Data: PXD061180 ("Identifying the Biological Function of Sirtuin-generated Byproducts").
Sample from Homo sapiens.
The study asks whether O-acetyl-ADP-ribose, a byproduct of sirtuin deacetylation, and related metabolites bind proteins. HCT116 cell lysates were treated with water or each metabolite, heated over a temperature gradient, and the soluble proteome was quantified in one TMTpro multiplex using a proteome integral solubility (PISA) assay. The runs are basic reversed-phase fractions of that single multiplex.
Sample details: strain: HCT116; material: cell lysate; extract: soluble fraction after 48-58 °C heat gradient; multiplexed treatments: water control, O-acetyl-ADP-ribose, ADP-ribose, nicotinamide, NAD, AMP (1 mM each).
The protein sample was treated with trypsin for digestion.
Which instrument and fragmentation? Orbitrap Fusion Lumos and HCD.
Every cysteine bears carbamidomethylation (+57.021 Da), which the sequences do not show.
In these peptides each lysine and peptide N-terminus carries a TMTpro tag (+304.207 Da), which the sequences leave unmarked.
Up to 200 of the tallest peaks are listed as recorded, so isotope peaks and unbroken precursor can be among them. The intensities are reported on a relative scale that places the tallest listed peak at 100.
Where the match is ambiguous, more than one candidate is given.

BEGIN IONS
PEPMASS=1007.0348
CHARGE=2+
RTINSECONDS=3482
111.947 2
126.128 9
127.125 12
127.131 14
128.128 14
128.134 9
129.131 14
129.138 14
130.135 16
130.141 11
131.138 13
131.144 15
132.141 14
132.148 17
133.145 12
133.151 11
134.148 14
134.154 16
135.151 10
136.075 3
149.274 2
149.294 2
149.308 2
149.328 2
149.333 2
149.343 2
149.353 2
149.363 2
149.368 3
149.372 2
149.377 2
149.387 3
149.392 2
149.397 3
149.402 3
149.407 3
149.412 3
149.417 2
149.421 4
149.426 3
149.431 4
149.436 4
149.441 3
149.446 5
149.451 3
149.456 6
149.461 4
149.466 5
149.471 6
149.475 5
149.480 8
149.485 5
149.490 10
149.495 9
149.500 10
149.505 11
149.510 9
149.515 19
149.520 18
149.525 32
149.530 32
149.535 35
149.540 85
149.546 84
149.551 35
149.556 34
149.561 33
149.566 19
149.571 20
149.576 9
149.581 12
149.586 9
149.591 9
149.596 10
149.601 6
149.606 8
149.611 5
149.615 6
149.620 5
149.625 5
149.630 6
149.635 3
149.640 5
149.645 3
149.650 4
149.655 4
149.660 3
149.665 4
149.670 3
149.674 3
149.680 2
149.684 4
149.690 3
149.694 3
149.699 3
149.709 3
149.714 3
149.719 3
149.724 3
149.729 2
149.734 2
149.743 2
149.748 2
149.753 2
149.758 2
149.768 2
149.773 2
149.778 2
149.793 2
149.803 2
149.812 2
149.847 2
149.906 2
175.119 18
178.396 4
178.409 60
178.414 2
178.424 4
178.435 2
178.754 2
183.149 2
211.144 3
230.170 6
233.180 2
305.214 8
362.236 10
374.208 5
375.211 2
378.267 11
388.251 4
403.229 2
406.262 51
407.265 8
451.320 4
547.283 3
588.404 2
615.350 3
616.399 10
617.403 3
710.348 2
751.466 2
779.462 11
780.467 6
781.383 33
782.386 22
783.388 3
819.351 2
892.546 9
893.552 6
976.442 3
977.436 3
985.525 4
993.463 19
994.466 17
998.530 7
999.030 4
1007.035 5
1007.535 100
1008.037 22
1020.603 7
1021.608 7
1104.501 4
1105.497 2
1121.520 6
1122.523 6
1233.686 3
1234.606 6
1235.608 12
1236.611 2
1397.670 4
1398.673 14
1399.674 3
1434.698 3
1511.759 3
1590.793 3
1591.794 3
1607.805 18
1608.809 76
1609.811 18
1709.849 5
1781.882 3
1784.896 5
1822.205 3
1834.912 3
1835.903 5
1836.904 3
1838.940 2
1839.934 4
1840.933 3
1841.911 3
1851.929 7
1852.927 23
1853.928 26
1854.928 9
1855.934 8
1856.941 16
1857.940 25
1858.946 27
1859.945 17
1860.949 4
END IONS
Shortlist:
1) TPLYLQPDAYGSLDR | confident, 99%
Modified residues: only the fixed ones
Formula: C85[13C]7H142N20[15N]2O28
Calculated monoisotopic mass: 2012.0539 Da
Precursor mass error: +0.5 ppm
Intensity explained: 29%
Backbone bonds with an ion: 10 of 14
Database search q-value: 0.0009
Source protein: RelA-associated inhibitor (PPP1R13L, Q8WUF5)
Taxon: Homo sapiens
Neutral mass: 2012.055 Da
Order not shown by the fragments: P2-L3, P7-D8, G11-S12, L13-D14
Peak identities:
- 126.128: tag reporter
- 127.125: tag reporter
- 127.131: tag reporter
- 128.128: tag reporter
- 128.134: tag reporter
- 129.131: tag reporter
- 129.138: tag reporter
- 130.135: tag reporter
- 130.141: tag reporter
- 131.138: tag reporter
- 131.144: tag reporter
- 132.141: tag reporter
- 132.148: tag reporter
- 133.145: tag reporter
- 133.151: tag reporter
- 134.148: tag reporter
- 134.154: tag reporter
- 135.151: tag reporter
- 136.075: Imm-Y
- 175.119: y_1
- 305.214: tag ion
- 378.267: a_1
- 403.229: y_3
- 406.262: b_1
- 407.265: b_1 iso1
- 547.283: y_5
- 588.404: a_3
- 616.399: b_3
- 617.403: b_3 iso1
- 710.348: y_6
- 751.466: a_4
- 779.462: b_4
- 780.467: b_4 iso1
- 781.383: y_7
- 782.386: y_7 iso1
- 783.388: y_7 iso2
- 892.546: b_5
- 893.552: b_5 iso1
- 976.442: y_9-NH3
- 993.463: y_9
- 994.466: y_9 iso1
- 1007.035: precursor²⁺
- 1020.603: b_6
- 1021.608: b_6 iso1
- 1104.501: y_10-NH3
- 1105.497: y_10-NH3 iso1
- 1121.520: y_10
- 1122.523: y_10 iso1
- 1234.606: y_11
- 1397.670: y_12
- 1607.805: y_14
- 1838.940: b_14
- 1839.934: b_14 iso1
- 1840.933: b_14 iso2